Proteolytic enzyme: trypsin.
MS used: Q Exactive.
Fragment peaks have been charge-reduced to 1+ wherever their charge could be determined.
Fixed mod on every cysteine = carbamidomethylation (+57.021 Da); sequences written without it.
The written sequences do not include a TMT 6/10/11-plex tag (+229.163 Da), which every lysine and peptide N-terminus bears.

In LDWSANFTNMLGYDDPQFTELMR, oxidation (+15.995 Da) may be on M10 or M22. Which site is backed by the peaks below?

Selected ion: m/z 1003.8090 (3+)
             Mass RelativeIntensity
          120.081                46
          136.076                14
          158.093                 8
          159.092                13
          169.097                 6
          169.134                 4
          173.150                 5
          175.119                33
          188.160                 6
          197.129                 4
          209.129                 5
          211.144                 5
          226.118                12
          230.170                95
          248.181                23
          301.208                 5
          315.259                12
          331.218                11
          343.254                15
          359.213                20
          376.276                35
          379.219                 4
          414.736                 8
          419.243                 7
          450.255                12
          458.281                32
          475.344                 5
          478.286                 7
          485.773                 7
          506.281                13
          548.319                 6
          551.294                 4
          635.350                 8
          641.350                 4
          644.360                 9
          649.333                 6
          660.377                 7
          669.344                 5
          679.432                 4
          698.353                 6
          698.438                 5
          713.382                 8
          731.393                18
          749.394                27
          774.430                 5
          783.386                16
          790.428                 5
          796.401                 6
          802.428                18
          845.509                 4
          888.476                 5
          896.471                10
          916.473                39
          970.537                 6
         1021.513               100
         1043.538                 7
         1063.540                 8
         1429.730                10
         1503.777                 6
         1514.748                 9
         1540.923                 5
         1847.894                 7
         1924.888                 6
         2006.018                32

When tested against y3 at 419.243, y6 at 796.401 and y8 at 1021.513, the placement at M10 holds and the placement at M22 does not. The modified site is M10, giving LDWSANFTNM(+15.99)LGYDDPQFTELMR.

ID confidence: 0.90
Explained peaks: 1021.513: y8, 230.170: tag ion, 120.081: immonium F, 916.473: b6, 175.119: y1, 458.281: b2, 731.393: b4, 802.428: b5, 343.254: b1, 136.076: immonium Y, 159.092: immonium W, 226.118: int. PQ, 315.259: a1, 644.360: b3, 158.093: y1-NH3, 713.382: b4-H2O, 1063.540: b7, 419.243: y3, 796.401: y6, 649.333: y5, 1924.888: b15-CH4SO, 888.476: a6, 774.430: a5